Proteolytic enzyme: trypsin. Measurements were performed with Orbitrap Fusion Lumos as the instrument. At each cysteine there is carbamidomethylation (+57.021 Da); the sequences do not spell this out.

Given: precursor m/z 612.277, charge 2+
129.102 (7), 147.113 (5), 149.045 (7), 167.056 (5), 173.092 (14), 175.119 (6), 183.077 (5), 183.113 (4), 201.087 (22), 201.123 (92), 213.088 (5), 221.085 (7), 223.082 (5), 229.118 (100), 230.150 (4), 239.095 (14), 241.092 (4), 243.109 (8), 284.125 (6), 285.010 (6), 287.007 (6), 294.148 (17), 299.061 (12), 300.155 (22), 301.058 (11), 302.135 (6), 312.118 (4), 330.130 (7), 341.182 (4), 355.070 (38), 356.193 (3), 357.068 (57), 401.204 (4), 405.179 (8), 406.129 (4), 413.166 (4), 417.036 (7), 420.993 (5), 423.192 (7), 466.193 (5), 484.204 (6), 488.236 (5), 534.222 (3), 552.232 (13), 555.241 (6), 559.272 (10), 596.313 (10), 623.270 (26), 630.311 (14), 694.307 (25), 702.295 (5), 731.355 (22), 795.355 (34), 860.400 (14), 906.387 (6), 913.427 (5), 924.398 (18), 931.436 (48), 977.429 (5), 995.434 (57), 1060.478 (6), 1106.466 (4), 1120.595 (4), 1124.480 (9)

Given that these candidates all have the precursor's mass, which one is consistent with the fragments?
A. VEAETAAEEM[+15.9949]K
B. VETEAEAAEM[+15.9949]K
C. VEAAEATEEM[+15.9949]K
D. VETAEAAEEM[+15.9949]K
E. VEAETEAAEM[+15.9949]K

Result: A, VEAETAAEEM[+15.9949]K.

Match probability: 99%
Peak labels:
129.102: y1-H2O
147.113: y1
173.092: TA internal
183.077: EA-H2O internal
201.087: EA internal
201.123: a2
229.118: b2
230.150: y2-CH4SO
284.125: AET-H2O internal
294.148: y2
300.155: b3
302.135: AET internal
312.118: EAE-H2O internal
330.130: EAE internal
405.179: y3-H2O
406.129: EEM[+15.9949] internal
423.192: y3
488.236: y4-CH4SO
534.222: y4-H2O
552.232: y4
559.272: y5-CH4SO
623.270: y5
630.311: y6-CH4SO
694.307: y6
731.355: y7-CH4SO
795.355: y7
860.400: y8-CH4SO
906.387: y8-H2O
924.398: y8
931.436: y9-CH4SO
977.429: y9-H2O
995.434: y9
1060.478: y10-CH4SO
1106.466: y10-H2O
1124.480: y10